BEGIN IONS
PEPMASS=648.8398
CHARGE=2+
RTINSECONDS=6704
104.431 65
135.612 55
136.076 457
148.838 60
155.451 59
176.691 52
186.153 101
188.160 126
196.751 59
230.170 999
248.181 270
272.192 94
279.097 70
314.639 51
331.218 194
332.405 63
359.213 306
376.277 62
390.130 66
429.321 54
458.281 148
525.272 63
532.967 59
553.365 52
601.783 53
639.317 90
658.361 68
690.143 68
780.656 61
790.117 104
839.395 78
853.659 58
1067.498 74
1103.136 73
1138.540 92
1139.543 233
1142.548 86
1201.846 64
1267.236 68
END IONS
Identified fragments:
  230.170 tag ion
  359.213 b1
  331.218 a1
  458.281 b2
  639.317 y3
  839.395 y5
  658.361 b4
  525.272 y2
  376.277 y1
Top candidate: [TMT6plex]-EVAENC[Methylthio]K[TMT6plex], probability 98%
Modifications: a TMT 6/10/11-plex tag on the N-terminus, methylthio (MMTS) blocking on C6 and a TMT 6/10/11-plex tag on K7; Elemental formula: C48[13C]8H95N11[15N]2O17S2; Calculated monoisotopic mass: 1295.6619 Da; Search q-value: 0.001; Measured neutral mass: 1295.665 Da

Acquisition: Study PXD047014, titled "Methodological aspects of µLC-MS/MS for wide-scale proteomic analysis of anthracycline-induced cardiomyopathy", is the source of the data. Species sampled: Oryctolagus cuniculus. Sample details: strain: New Zealand White; material: left ventricular myocardium; tmt channels: daunorubicin-treated and saline control, 3 animals each. The peptides come from proteins digested with trypsin. Run on Q Exactive, fragmented with HCD.